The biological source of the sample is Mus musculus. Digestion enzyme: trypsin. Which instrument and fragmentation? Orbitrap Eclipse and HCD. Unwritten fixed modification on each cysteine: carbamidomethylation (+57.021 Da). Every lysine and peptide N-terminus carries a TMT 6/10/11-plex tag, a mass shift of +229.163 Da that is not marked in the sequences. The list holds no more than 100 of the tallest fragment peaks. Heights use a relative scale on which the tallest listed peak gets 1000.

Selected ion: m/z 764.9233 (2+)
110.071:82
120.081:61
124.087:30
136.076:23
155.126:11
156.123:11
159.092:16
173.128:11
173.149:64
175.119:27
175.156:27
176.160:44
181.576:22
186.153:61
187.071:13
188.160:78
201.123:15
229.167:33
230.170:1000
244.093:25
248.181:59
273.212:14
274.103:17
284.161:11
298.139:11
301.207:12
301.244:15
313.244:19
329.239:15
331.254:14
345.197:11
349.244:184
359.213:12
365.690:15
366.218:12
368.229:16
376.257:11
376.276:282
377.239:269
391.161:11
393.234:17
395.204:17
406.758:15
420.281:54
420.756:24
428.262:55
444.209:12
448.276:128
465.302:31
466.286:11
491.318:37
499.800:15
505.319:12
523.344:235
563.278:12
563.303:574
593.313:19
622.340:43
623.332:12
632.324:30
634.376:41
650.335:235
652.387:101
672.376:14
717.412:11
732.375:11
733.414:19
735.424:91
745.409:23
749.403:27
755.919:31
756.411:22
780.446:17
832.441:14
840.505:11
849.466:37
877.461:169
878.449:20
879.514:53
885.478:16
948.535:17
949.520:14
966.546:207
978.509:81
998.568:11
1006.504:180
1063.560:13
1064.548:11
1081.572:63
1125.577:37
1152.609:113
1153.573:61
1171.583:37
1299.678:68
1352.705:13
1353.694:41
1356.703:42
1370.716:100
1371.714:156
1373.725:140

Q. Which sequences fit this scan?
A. FADSLNEFK (confident, 99%)

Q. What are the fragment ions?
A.
- y1, 376.28
- y2, 523.34
- y3, 652.39
- y5, 879.51
- y6, 966.55
- y7, 1081.57
- y8, 1152.61
- b1, 377.24
- b2, 448.28
- b3, 563.30
- b4, 650.34
- b6, 877.46
- b7, 1006.50
- b8, 1153.57
- y3-H2O, 634.38
- y4-NH3, 749.40
- y6-H2O, 948.54
- y6-NH3, 949.52
- y7-H2O, 1063.56
- y7-NH3, 1064.55
- b4-H2O, 632.32
- b5-H2O, 745.41
- a1, 349.24
- a2, 420.28
- a4, 622.34
- a6, 849.47
- a7, 978.51
- a8, 1125.58
- parent-H2O++, 755.92
- parent-NH3++, 756.41
- int. SL-CO, 173.13
- int. AD, 187.07
- int. SL, 201.12
- int. NE, 244.09
- int. ADS, 274.10
- int. NEF, 391.16
- int. SLNE, 444.21
- imm. F, 120.08
- cleaved tag, 230.17

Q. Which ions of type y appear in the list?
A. y1, y2, y3, y5, y6, y7 and y8.